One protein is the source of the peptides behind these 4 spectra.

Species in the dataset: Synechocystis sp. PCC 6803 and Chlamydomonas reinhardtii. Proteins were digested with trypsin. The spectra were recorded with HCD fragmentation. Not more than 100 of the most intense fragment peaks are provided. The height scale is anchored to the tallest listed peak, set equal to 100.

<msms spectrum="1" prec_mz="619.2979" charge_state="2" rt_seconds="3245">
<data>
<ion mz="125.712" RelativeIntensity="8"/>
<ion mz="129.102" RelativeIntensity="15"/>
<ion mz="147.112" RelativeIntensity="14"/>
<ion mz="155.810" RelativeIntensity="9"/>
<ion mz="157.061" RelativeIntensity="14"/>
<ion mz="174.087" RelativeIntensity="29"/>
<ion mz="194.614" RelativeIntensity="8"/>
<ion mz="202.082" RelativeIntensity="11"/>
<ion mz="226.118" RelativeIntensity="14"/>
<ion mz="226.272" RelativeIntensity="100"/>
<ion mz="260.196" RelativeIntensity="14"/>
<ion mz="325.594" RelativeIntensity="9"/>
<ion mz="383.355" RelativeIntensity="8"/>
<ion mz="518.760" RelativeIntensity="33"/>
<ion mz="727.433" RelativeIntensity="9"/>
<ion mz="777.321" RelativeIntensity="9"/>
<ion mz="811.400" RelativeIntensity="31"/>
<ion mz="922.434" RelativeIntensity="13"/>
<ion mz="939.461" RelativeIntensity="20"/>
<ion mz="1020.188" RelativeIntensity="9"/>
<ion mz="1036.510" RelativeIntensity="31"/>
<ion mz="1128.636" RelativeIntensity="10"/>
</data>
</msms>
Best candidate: NSPQYEQMLK
Assignment confidence: almost certain
Marked peaks: 129.102 is y1-H2O, 147.112 is y1, 174.087 is a2, 202.082 is b2, 226.118 is internal PQ, 260.196 is y2, 518.760 is y8++, 777.321 is internal PQYEQM, 811.400 is y6, 922.434 is y7-NH3, 939.461 is y7, 1036.510 is y8

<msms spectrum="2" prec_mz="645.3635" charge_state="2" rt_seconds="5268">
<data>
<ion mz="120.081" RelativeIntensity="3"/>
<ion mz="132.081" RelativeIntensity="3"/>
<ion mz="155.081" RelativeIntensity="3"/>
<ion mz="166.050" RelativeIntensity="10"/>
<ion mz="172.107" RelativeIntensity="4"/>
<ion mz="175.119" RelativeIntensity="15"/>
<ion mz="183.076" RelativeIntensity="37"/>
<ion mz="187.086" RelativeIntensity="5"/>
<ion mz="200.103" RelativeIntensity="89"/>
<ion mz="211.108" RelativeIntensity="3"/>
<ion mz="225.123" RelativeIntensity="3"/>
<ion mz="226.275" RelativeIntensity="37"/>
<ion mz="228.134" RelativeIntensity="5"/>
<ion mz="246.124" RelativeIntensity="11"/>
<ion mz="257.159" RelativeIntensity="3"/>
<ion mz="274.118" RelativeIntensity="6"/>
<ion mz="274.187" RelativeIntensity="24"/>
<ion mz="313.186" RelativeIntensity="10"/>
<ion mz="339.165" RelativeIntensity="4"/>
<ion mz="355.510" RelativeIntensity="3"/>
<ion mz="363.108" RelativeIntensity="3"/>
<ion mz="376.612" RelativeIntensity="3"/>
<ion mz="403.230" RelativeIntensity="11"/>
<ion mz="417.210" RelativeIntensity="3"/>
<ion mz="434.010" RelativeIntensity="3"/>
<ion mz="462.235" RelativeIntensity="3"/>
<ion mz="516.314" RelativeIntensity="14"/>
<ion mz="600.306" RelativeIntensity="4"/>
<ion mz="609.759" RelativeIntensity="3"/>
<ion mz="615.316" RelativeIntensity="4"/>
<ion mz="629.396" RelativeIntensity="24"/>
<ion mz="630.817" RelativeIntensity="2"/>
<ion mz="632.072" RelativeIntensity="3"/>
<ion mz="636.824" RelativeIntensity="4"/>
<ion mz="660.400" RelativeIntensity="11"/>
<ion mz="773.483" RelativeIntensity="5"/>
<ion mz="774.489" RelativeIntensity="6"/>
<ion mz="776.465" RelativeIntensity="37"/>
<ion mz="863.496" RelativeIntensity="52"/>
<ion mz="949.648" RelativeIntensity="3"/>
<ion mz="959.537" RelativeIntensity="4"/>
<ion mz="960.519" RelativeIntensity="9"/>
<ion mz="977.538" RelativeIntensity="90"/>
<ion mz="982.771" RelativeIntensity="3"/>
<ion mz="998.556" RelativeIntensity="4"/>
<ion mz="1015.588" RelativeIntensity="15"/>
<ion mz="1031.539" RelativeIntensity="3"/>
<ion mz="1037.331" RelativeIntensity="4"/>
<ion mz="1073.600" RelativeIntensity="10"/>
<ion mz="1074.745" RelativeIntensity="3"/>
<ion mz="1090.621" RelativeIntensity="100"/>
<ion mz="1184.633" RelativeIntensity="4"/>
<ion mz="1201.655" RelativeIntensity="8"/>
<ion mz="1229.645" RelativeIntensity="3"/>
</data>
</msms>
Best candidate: AQLNSFLLEVR
Assignment confidence: almost certain
Marked peaks: 120.081 is imm. F, 172.107 is a2, 175.119 is y1, 183.076 is b2-NH3, 200.103 is b2, 228.134 is internal LN, 257.159 is y2-NH3, 274.187 is y2, 313.186 is b3, 403.230 is y3, 462.235 is internal LNSF, 516.314 is y4, 629.396 is y5, 776.465 is y6, 863.496 is y7, 959.537 is y8-H2O, 960.519 is y8-NH3, 977.538 is y8, 1073.600 is y9-NH3, 1090.621 is y9, 1201.655 is y10-NH3

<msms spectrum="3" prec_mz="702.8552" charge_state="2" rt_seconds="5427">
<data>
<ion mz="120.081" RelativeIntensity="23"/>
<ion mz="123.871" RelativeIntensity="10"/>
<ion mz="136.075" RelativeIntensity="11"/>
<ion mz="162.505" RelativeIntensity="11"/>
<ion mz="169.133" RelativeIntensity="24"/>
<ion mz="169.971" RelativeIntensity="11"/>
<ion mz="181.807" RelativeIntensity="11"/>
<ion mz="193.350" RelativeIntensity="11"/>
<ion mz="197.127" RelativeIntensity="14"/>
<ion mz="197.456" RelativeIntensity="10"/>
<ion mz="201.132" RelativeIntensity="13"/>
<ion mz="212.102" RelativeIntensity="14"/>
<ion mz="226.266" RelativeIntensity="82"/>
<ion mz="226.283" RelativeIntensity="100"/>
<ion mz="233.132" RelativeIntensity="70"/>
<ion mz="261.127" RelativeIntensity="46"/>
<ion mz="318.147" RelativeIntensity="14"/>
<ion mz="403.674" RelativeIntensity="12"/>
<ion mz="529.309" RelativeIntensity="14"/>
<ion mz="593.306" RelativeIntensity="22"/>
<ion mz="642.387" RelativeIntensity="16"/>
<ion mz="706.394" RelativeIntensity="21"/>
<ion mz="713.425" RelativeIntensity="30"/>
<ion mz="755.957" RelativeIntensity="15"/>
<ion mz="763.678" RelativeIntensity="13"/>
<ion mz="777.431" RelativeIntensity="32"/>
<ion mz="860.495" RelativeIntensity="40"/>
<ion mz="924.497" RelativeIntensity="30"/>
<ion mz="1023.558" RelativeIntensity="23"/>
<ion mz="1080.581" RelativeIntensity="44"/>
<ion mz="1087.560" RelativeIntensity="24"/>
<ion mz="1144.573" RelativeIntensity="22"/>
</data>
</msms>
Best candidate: M[Oxidation]LGYFALTGLM[Oxidation]R
Assignment confidence: almost certain
Marked peaks: 120.081 is imm. F, 136.075 is imm. Y, 197.127 is b2-CH4SO, 233.132 is a2, 261.127 is b2, 318.147 is b3, 529.309 is y5-CH4SO, 593.306 is y5, 706.394 is y6, 713.425 is y7-CH4SO, 777.431 is y7, 860.495 is y8-CH4SO, 924.497 is y8, 1023.558 is y9-CH4SO, 1080.581 is y10-CH4SO, 1087.560 is y9, 1144.573 is y10

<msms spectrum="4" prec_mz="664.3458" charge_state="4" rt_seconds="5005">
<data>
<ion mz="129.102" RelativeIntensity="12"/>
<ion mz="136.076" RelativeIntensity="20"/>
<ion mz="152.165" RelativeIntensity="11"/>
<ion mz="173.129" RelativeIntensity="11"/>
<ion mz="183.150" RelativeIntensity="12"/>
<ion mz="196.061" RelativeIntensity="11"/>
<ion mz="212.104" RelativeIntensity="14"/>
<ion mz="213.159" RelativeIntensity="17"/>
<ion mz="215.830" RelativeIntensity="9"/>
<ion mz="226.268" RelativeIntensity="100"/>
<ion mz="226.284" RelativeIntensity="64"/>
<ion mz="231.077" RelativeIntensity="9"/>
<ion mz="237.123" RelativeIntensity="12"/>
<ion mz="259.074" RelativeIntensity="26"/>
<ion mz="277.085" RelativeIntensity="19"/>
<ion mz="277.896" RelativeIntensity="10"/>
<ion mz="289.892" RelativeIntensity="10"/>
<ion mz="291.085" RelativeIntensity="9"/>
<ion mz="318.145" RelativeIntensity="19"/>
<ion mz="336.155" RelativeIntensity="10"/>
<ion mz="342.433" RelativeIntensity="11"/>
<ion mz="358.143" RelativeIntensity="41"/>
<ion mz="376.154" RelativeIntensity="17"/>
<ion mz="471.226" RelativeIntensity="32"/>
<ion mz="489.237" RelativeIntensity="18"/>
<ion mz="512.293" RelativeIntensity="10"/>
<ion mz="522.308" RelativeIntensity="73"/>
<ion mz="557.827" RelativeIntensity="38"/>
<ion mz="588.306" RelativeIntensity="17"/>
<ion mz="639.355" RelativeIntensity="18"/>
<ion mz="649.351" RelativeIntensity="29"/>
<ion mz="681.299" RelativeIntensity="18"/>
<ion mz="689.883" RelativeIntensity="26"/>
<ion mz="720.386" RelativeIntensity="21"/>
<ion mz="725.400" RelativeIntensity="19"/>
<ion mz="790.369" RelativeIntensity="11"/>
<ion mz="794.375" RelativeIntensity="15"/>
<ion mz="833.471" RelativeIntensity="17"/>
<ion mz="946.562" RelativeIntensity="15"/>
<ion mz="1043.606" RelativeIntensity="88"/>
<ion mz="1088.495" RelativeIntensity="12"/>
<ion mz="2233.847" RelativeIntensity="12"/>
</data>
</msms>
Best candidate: EM[Oxidation]VLVSDSQTVATYAPLLAHHISR
Assignment confidence: almost certain
Marked peaks: 136.076 is imm. Y, 213.159 is internal VL, 259.074 is b2-H2O, 277.085 is b2, 318.145 is internal ATY-H2O, 336.155 is internal ATY, 358.143 is b3-H2O, 376.154 is b3, 471.226 is b4-H2O, 489.237 is b4, 512.293 is y4, 522.308 is y9++, 557.827 is y10++, 588.306 is b5, 639.355 is y11++, 649.351 is y5, 689.883 is y12++, 720.386 is y6, 725.400 is y13++, 790.369 is b7, 833.471 is y7, 946.562 is y8, 1043.606 is y9, 1088.495 is b10-H2O

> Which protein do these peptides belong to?
Eukaryotic translation initiation factor 3 subunit L (CHLRE_17g697450v5, A0A2K3CNQ0, Chlamydomonas reinhardtii).

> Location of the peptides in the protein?
MLGYFALTGLMR (206-217), NSPQYEQMLK (292-301), AQLNSFLLEVR (384-394), EMVLVSDSQTVATYAPLLAHHISR (474-497).

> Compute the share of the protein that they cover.
Coverage = 57/530 residues = 11%.